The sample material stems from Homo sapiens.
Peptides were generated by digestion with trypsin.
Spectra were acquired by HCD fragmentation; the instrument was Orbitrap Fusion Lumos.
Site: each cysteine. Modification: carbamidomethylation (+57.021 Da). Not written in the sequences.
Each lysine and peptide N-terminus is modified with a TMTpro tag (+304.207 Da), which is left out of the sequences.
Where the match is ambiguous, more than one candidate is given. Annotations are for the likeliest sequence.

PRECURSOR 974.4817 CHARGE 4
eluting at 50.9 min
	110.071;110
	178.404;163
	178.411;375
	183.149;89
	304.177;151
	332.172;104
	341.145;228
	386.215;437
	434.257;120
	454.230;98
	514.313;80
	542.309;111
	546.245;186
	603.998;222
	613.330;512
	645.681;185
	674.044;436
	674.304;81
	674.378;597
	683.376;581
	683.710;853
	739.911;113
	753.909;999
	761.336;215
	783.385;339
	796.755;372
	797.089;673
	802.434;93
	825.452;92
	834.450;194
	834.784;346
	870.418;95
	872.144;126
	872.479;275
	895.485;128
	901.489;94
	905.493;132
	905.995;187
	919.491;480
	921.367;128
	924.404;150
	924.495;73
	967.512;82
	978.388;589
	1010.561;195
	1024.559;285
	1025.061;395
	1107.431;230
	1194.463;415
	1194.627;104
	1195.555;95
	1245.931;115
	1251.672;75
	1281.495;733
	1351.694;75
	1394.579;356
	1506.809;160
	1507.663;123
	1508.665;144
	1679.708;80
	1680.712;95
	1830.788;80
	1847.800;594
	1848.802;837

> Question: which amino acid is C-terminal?
Arginine, written R.

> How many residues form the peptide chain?
Number of residues: 31.

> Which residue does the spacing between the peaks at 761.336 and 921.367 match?
The spacing comes out at 160.031. That corresponds to cysteine (C) with carbamidomethylation, residue mass 160.031.

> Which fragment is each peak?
{"immonium H": 110.071, "int(PPH)": 332.172, "int(PAGD)": 341.145, "y4": 386.215, "b1": 434.257, "int(PAGDI)": 454.230, "int(PPHPI)": 542.309, "y5": 546.245, "b11 3+": 613.330, "b12 3+": 645.681, "y6": 674.304, "b13 3+": 683.376, "b13 3+ isotope": 683.710, "b8 2+": 753.909, "y7": 761.336, "b4": 783.385, "b17 3+": 796.755, "b17 3+ isotope": 797.089, "b9 2+": 802.434, "b18 3+": 834.450, "b18 3+ isotope": 834.784, "b5": 870.418, "b19 3+": 872.144, "b19 3+ isotope": 872.479, "b11 2+": 919.491, "y8": 921.367, "y18 2+": 924.404, "y9": 978.388, "b13 2+": 1024.559, "b13 2+ isotope": 1025.061, "y10": 1107.431, "y11": 1194.463, "b17 2+": 1194.627, "y12": 1281.495, "y13": 1394.579, "b8": 1506.809, "y14": 1507.663, "y14 isotope": 1508.665, "y16": 1679.708, "y16 isotope": 1680.712, "y18-NH3": 1830.788, "y18": 1847.800, "y18 isotope": 1848.802}

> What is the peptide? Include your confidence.
EYADSFGKPPHPIPAGDILSSEGCSQCPGGR
P(correct): 0.99